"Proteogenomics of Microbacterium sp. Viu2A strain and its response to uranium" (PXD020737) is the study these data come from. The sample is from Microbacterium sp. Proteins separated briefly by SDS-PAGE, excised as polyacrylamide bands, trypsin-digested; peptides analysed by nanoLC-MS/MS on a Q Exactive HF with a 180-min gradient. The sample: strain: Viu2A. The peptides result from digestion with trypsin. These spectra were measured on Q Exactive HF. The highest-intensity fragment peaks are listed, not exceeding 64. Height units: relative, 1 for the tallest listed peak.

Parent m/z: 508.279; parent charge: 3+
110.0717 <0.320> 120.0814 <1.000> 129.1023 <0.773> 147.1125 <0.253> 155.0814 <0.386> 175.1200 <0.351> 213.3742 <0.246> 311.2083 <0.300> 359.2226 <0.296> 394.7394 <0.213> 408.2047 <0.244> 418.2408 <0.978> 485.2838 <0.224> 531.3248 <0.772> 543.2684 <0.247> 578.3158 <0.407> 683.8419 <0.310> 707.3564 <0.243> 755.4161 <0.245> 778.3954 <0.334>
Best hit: ARKELFAEGISSSK [probable, 90%]
Modified residues: none
Theoretical neutral mass: 1521.8151 Da
Bond coverage: 6 of 13
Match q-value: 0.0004
Measured neutral mass: 1521.815 Da
Stretches of unproven order: A1-E4, L5-F6, G9-I10
Fragment matches: 120.0814: imm F, 129.1023: y1-H2O, 147.1125: y1, 408.2047: y4, 485.2838: b4, 578.3158: y6, 707.3564: y7, 778.3954: y8